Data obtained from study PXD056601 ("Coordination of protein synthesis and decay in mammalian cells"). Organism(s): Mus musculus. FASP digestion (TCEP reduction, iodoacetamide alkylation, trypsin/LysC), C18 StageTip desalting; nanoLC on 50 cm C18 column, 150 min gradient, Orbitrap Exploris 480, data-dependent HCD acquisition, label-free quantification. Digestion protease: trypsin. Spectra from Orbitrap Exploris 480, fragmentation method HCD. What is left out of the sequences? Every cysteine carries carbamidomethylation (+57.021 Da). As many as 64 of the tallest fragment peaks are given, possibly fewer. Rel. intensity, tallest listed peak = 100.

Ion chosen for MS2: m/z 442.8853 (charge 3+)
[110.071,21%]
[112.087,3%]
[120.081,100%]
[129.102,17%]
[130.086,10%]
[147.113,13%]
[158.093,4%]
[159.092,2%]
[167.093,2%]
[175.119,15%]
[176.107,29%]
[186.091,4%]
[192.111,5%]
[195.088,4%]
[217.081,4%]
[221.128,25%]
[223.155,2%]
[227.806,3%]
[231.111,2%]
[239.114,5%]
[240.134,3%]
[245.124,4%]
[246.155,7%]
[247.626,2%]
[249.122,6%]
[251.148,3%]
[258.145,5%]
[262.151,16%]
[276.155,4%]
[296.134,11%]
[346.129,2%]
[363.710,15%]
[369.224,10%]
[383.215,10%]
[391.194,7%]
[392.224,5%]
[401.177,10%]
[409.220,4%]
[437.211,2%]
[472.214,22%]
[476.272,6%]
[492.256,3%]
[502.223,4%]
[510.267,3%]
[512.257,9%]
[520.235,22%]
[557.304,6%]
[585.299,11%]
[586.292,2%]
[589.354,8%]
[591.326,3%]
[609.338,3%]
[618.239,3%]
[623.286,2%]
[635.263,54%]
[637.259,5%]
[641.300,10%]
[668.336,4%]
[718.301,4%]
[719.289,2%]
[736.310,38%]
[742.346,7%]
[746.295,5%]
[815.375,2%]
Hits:
1) TTEIPGSEEHAR - 60%
Observed mass: 1325.634 Da
Matched peaks: 110.071 immonium H, 112.087 immonium R-NH3, 158.093 y1-NH3, 175.119 y1, 192.111 y3^2+, 246.155 y2, 247.626 y4-H2O^2+, 383.215 y3, 512.257 y4, 623.286 y5-H2O, 641.300 y5, 815.375 b8
Likely interfering peptide: TGHITVEK (2+), giving 147.113 y1, 276.155 y2, 296.134 b3, 409.220 b4, 476.272 y4, 510.267 b5, 589.354 y5, 609.338 b6